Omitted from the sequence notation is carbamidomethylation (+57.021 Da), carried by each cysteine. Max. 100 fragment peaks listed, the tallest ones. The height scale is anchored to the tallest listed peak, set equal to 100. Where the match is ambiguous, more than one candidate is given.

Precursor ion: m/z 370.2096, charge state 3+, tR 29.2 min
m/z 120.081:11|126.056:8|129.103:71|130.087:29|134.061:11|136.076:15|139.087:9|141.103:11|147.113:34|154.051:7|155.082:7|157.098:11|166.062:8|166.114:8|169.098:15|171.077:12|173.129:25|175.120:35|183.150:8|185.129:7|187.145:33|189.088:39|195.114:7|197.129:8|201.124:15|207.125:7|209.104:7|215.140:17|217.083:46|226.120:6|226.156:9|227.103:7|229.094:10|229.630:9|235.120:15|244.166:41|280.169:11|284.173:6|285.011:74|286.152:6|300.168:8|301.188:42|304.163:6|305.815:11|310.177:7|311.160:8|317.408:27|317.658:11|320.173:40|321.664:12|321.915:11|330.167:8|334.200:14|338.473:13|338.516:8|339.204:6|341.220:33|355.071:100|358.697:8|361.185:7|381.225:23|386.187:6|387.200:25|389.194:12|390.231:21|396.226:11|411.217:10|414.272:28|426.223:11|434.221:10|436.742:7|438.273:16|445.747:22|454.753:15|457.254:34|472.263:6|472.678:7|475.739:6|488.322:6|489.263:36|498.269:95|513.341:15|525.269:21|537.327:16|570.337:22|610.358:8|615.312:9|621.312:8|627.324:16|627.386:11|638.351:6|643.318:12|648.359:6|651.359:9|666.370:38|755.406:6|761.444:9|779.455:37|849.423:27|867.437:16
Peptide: LSELERPHK 99%
Modifications: none
Formula: C48H81N15O15
Explained intensity: 28%
Bond coverage: 8 of 8
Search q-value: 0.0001
Species: Homo sapiens
Observed mass: 1107.607 Da
Residues the ladder does not order: none
Annotation: 129.103: y1-H2O | 130.087: y1-NH3 | 147.113: y1 | 173.129: a2 | 201.124: b2 | 284.173: y2 | 330.167: b3 | 381.225: y3 | 390.231: y6(2+) | 445.747: y7-H2O(2+) | 454.753: y7(2+) | 489.263: y8-H2O(2+) | 498.269: y8(2+) | 537.327: y4 | 648.359: y5-H2O | 666.370: y5 | 761.444: y6-H2O | 779.455: y6

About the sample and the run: Source species: Homo sapiens. The sample: strain: A375 melanoma cell line; material: cells; extract: streptavidin enrichment of biotinylated proteins. The protease used was trypsin. The spectra come from Q Exactive, and fragmentation was by HCD.